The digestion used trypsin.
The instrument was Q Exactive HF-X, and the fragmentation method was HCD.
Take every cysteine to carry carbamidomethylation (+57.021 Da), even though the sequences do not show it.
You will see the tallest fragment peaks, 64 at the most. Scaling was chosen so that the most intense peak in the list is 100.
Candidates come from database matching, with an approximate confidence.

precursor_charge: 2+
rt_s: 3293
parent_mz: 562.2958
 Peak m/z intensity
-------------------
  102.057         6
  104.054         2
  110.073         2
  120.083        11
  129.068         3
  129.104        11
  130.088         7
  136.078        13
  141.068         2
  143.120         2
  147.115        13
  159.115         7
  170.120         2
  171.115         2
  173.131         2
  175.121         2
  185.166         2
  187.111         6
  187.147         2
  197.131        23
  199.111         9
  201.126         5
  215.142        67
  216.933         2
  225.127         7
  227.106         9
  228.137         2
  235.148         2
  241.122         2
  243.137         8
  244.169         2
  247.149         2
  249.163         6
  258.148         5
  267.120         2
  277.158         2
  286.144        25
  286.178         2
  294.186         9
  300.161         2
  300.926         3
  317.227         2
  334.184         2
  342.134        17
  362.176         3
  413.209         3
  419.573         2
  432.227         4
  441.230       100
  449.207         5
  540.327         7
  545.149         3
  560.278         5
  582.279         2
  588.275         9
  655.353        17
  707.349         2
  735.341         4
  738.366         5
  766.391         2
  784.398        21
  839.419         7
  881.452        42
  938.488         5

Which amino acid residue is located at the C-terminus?
Lysine, written K.

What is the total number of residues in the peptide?
Residue count: 9.

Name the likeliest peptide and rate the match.
ELPEDVFFK
Probability correct: 0.99

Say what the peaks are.
a1 102.057, Imm-F 120.083, y1-H2O 129.104, y1-NH3 130.088, y1 147.115, internal PE-CO 199.111, a2 215.142, b2-H2O 225.127, internal PE 227.106, b2 243.137, internal VF 247.149, y2-NH3 277.158, y2 294.186, internal PED 342.134, internal DVF 362.176, y7-H2O^2+ 432.227, y7^2+ 441.230, y4 540.327, internal PEDVF 588.275, y5 655.353, internal PEDVFF 735.341, y6-H2O 766.391, y6 784.398, y7 881.452

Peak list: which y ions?
y1, y2, y4, y5, y6 and y7.

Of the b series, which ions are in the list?
b2.